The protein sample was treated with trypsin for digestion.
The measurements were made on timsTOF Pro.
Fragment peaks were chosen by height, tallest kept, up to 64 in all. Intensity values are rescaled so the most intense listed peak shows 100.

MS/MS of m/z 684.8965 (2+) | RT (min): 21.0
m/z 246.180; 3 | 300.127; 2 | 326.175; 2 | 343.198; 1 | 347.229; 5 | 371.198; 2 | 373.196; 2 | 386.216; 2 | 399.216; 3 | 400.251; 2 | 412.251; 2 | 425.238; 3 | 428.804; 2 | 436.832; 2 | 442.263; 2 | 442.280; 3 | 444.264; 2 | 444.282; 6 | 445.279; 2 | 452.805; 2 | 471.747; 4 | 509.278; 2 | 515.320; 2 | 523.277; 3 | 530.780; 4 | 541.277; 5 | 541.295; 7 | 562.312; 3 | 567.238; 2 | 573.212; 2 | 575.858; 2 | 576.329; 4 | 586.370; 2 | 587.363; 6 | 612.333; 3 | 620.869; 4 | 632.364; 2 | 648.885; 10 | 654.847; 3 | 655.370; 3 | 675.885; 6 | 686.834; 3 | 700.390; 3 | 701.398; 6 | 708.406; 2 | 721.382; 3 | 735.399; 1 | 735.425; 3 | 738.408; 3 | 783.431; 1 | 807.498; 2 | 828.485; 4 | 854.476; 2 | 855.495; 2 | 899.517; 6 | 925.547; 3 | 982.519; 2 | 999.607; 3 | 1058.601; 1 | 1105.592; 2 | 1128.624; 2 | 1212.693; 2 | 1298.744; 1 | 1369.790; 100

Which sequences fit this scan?
AGIEVAKNAAPTVK
Chance of being right: 99%

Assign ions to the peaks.
m/z 246.18: y2
m/z 347.23: y3
m/z 444.28: y4
m/z 515.32: y5
m/z 700.39: y7
m/z 828.49: y8
m/z 899.52: y9
m/z 620.87: y12^2+
m/z 371.20: b4
m/z 541.30: b6
m/z 783.43: b8
m/z 854.48: b9
m/z 562.31: b12^2+
m/z 1105.59: b12-H2O
m/z 343.20: a4
m/z 675.89: prec-H2O^2+

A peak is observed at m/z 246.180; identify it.
Peak at m/z 246.180, assigned y2: the last 2 residues (VK), charge 1+.